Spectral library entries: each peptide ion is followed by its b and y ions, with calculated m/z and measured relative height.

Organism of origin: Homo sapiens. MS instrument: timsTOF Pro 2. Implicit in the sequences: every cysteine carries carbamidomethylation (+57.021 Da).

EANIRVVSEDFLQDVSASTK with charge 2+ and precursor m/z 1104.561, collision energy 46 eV
<pre>
• 1113.553 : 1000 = b10
• 1426.670 : 788 = y13
• 1095.568 : 748 = y10
• 335.193 : 677 = y3
• 782.452 : 616 = b7
• 1616.792 : 354 = b14
</pre>

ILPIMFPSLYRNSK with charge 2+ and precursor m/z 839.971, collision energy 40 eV
<pre>
• 964.521 : 1000 = y8
• 715.421 : 517 = b6
• 780.436 : 455 = y6
• 568.353 : 407 = b5
• 504.289 : 365 = y4
• 1452.767 : 365 = y12
• 667.352 : 338 = y5
• 1242.630 : 276 = y10
• 1355.714 : 276 = y11
• 1111.589 : 76 = y9
</pre>

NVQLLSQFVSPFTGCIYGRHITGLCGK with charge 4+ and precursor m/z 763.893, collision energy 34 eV
<pre>
• 968.980 : 1000 = y17 2+
• 1012.496 : 632 = y18 2+
• 783.436 : 579 = b7
• 455.261 : 410 = b4
• 846.919 : 407 = y15 2+
• 374.705 : 345 = y7 2+
• 1062.030 : 310 = y19 2+
• 767.885 : 307 = y13 2+
• 1135.564 : 307 = y20 2+
• 214.119 : 254 = b2
• 364.165 : 245 = y3
• 687.869 : 234 = y12 2+
• 930.504 : 209 = b8
• 342.177 : 205 = b3
• 631.327 : 194 = y11 2+
• 796.395 : 194 = y14 2+
• 1243.109 : 185 = y22 2+
• 1299.651 : 185 = y23 2+
• 1261.647 : 169 = y11
• 1029.573 : 167 = b9
• 549.795 : 165 = y10 2+
• 534.270 : 160 = y5
• 568.345 : 151 = b5
• 655.377 : 149 = b6
• 885.461 : 147 = y8
• 748.402 : 145 = y7
• 1098.584 : 145 = y10
• 635.318 : 100 = y6
• 920.453 : 91 = y16 2+
</pre>

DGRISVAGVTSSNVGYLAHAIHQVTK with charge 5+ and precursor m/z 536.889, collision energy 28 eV
<pre>
• 559.327 : 1000 = y10 2+
• 819.442 : 913 = y15 2+
• 350.193 : 613 = b7 2+
• 475.287 : 600 = y4
• 467.267 : 587 = y8 2+
• 718.904 : 561 = y13 2+
• 502.785 : 552 = y9 2+
• 565.794 : 552 = b12 2+
• 862.958 : 526 = y16 2+
• 640.859 : 504 = y11 2+
• 669.370 : 491 = y12 2+
• 855.468 : 461 = b9
• 796.468 : 457 = y7
• 529.273 : 448 = b5
• 775.926 : 422 = y14 2+
• 1280.711 : 409 = y11
• 628.341 : 387 = b6
• 756.400 : 383 = b8
• 933.526 : 374 = y8
• 913.481 : 361 = y17 2+
• 478.762 : 356 = b10 2+
• 699.378 : 356 = b7
• 347.229 : 309 = y3
• 782.392 : 300 = b16 2+
• 612.346 : 296 = y5
• 1004.564 : 283 = y9
• 725.430 : 270 = y6
• 1337.732 : 213 = y12
• 442.241 : 39 = b4
</pre>

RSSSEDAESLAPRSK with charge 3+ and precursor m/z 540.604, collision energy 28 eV
<pre>
• 662.274 : 1000 = b6
• 862.354 : 647 = b8
• 367.159 : 644 = b7 2+
• 487.299 : 640 = y4
• 479.769 : 531 = y9 2+
• 887.495 : 531 = y8
• 758.452 : 500 = y7
• 475.197 : 477 = b9 2+
• 547.247 : 469 = b5
• 418.204 : 446 = b4
• 567.257 : 446 = b11 2+
• 558.336 : 426 = y5
• 331.641 : 415 = b6 2+
• 379.730 : 341 = y7 2+
• 431.680 : 287 = b8 2+
• 733.311 : 275 = b7
• 1133.507 : 260 = b11
• 671.420 : 233 = y6
• 949.386 : 194 = b9
• 1073.559 : 174 = y10
• 1062.470 : 39 = b10
</pre>

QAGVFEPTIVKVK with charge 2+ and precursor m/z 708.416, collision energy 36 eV
<pre>
• 784.529 : 1000 = y7
• 1060.640 : 555 = y9
• 913.572 : 447 = y8
• 503.261 : 288 = b5
• 356.193 : 219 = b4
• 1216.730 : 213 = y11
• 473.345 : 203 = y4
• 246.181 : 199 = y2
• 632.304 : 175 = b6
• 1287.767 : 171 = y12
• 1159.708 : 153 = y10
• 586.429 : 135 = y5
• 374.276 : 129 = y3
• 257.124 : 119 = b3
• 830.404 : 101 = b8
• 687.476 : 78 = y6
• 1042.557 : 78 = b10
• 943.488 : 60 = b9
• 1269.720 : 58 = b12
</pre>